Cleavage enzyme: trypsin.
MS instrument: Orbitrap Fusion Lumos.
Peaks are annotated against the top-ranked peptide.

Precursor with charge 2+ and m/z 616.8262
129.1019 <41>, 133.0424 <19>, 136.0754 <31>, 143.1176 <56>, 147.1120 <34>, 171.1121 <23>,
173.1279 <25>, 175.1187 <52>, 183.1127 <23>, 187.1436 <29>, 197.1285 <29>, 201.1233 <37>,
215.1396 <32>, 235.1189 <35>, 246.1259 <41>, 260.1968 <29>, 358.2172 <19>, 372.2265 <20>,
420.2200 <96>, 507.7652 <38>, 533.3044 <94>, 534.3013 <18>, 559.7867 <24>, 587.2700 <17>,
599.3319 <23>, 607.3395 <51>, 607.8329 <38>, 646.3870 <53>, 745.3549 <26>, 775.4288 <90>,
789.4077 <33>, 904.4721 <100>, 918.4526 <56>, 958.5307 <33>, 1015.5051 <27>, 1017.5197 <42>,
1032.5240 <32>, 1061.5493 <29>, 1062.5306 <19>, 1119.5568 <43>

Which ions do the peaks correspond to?
y1 +R (175.1187), y4 +GST (420.2200), y5 +L (533.3044), y6 +I (646.3870), y7 +E (775.4288), y8 +E (904.4721), y9 +Q (1032.5240), y10 +S (1119.5568), b2 +LS (201.1233), b5 +QEE (587.2700), y9-NH3 (1015.5051), y9-H2O 2+ (507.7652), b2-H2O (183.1127), a2 (173.1279), int(LG-CO) (143.1176), int(LG) (171.1121)

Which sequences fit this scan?
LSQEEILGSTR
Estimated probability: 99%

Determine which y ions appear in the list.
y1, y4, y5, y6, y7, y8, y9 and y10.